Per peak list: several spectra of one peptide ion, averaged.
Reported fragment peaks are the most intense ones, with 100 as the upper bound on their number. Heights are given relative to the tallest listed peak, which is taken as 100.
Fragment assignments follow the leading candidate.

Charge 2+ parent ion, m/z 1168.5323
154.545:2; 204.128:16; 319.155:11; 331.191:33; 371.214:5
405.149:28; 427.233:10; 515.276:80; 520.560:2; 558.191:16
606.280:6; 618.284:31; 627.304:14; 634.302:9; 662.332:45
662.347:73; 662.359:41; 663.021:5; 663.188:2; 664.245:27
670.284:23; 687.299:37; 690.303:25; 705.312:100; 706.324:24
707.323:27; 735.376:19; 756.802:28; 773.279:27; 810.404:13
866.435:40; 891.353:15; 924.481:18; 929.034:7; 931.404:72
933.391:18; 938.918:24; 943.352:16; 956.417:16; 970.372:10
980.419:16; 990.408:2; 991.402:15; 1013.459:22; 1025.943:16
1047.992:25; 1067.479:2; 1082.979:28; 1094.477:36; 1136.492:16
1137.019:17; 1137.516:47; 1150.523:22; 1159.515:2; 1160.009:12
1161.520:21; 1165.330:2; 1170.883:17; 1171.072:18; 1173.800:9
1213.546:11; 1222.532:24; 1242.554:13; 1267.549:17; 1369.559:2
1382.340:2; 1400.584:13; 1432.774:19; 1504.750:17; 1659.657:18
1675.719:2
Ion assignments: 204.128 [y2], 319.155 [y3], 515.276 [y5], 662.347 [y6], 866.435 [y8], 1013.459 [y9], 1242.554 [y12], 933.391 [y17^2+], 990.408 [y18^2+], 1025.943 [y19^2+], 618.284 [b6], 705.312 [b7], 931.404 [b9], 1094.477 [b10], 1222.532 [b12], 687.299 [b7-H2O], 1159.515 [p-H2O^2+], 1160.009 [p-NH3^2+], 706.324 [b7 iso1]
Leading candidate: ATIANM(+15.99)SPEYGATM(+15.99)GFFPVDGK
Estimated confidence: 99%
Calculated mass: 2335.0501 Da
Residues whose order the peaks leave open: A1-I3, P8-E9, G11-A12, G15-F16, P18-V19, G21-K22

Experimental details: The analysed material came from Zea mays. Fragmentation was done with CID.